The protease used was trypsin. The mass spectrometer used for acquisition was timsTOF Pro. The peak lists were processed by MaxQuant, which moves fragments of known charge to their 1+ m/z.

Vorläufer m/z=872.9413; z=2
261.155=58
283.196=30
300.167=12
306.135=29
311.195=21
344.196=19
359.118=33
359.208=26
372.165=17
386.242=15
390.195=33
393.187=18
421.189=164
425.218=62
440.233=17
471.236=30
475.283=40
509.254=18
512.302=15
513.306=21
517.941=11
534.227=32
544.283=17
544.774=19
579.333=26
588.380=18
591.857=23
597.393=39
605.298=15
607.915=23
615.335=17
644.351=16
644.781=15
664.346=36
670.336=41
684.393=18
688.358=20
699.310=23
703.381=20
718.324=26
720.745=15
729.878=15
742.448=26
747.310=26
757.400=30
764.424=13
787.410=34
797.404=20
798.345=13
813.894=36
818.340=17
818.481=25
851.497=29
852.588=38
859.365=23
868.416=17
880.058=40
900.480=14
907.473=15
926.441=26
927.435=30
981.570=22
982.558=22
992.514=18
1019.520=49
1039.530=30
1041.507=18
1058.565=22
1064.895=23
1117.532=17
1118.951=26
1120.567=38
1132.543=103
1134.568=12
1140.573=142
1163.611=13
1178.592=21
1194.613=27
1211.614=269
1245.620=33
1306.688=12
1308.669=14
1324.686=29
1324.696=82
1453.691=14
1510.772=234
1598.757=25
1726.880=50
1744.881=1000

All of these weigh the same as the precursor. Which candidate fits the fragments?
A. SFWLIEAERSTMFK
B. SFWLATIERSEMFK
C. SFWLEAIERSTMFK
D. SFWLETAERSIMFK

SFWLATIERSEMFK, choice B. Tally of matched b and y ions: 6 for A, 11 for B, 6 for C and 6 for D.

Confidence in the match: 99%
Fragment assignments: y3 at 425.218, y6 at 797.404, y7 at 926.441, y8 at 1039.530, y9 at 1140.573, y10 at 1211.614, y11 at 1324.696, y12 at 1510.772, b3 at 421.189, b5 at 605.298, b13 at 1598.757, y11-H2O at 1306.688, b6-H2O at 688.358, b9-NH3^2+ at 544.283, a3 at 393.187, precursor at 1744.881